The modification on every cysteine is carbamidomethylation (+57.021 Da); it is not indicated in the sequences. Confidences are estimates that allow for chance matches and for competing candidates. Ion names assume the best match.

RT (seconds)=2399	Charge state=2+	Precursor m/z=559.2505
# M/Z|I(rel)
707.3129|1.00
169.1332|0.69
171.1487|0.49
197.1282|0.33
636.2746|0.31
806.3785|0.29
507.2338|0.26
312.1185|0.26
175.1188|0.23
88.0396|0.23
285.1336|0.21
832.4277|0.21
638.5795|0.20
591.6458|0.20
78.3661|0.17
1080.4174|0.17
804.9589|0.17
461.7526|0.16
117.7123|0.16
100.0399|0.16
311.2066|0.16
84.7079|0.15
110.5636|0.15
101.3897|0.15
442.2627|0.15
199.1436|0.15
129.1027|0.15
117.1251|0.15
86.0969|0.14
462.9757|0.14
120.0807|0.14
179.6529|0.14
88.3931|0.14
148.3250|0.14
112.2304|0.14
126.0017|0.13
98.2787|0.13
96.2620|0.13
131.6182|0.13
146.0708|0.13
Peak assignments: y1 +R = 175.1188 | y4 +CTA = 507.2338 | y5 +E = 636.2746 | y6 +A = 707.3129 | y7 +V = 806.3785 | b1 +[Acetyl]-G = 100.0399 | b3 +DP = 312.1185 | imm. D = 88.0396
Likeliest peptide: [Acetyl]-GDPVAECTAR 99%
Modified residues: acetylation on the N-terminus | Calculated monoisotopic mass: 1116.4870 Da | Bond coverage: 6 of 9 | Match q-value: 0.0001 | Residues whose order the peaks leave open: D2-P3, C7-A9

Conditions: The biological source of the sample is Sparus aurata. Sample conditions: material: liver; trial: net handling; time: 45 days. Peptides were generated by digestion with trypsin. Instrument: Q Exactive.